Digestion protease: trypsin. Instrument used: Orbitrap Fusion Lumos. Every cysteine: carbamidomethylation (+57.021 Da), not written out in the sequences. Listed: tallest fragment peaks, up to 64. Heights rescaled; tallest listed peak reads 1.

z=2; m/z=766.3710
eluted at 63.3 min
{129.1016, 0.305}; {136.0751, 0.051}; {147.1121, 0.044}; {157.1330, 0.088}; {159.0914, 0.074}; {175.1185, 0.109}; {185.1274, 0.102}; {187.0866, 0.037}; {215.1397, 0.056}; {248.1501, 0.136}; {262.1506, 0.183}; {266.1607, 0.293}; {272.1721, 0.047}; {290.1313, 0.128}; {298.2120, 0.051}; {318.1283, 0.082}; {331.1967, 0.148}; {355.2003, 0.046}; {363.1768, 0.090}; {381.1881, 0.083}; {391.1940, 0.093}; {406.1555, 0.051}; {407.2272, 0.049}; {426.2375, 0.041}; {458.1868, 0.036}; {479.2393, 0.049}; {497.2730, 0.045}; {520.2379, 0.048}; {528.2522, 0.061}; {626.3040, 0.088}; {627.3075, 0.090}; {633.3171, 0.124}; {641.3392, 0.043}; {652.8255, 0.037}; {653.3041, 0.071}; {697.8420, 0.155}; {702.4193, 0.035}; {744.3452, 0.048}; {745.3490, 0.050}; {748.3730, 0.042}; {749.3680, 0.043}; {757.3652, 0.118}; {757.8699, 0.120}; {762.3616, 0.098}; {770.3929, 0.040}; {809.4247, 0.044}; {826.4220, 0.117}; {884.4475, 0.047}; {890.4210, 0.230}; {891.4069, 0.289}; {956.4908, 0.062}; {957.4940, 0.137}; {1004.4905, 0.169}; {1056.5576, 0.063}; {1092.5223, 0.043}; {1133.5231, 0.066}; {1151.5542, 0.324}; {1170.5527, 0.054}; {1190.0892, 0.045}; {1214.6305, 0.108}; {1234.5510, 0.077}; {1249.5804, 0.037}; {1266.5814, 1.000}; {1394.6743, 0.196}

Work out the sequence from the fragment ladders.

A neutral mass of 1530.727 Da follows from the precursor at m/z 766.3710 with charge 2+.

y ions in order from the C-terminus, measured from water plus a proton (19.018):
y1 175.1185: +156.1007 = R
y2 262.1506: +87.0321 = S
y3 391.1940: +129.0434 = E
y4 520.2379: +129.0439 = E
y5 633.3171: +113.0792 = L/I
y6 762.3616: +129.0445 = E
y7 891.4069: +129.0453 = E
y8 1004.4905: +113.0836 = L/I
y9 1151.5542: +147.0637 = F
y10 1266.5814: +115.0272 = D
y11 1394.6743: +128.0929 = K
Gap between the last y ion and the whole peptide (MH+): 137.06 = H

Reading from the N-terminal end, the b series starts at a proton (1.007):
b2 266.1607: +265.1534 = a gap that could be H + K
b3 381.1881: +115.0274 = D
b4 528.2522: +147.0641 = F
b5 641.3392: +113.0870 = L/I

The matched sequence, HKDFLEELEESR, has a theoretical mass of 1530.731 Da. The steps do not tell L from I, so the letters chosen there are not shown by the ladders.

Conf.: near certain, 99%
Marked peaks: 175.1185 = y1; 262.1506 = y2; 391.1940 = y3; 520.2379 = y4; 633.3171 = y5; 762.3616 = y6; 891.4069 = y7; 1004.4905 = y8; 1151.5542 = y9; 1266.5814 = y10; 1394.6743 = y11; 697.8420 = y11++; 266.1607 = b2; 381.1881 = b3; 528.2522 = b4; 641.3392 = b5; 744.3452 = y6-H2O; 248.1501 = b2-H2O; 363.1768 = b3-H2O; 757.3652 = precursor-H2O++; 757.8699 = precursor-H2O++ isotope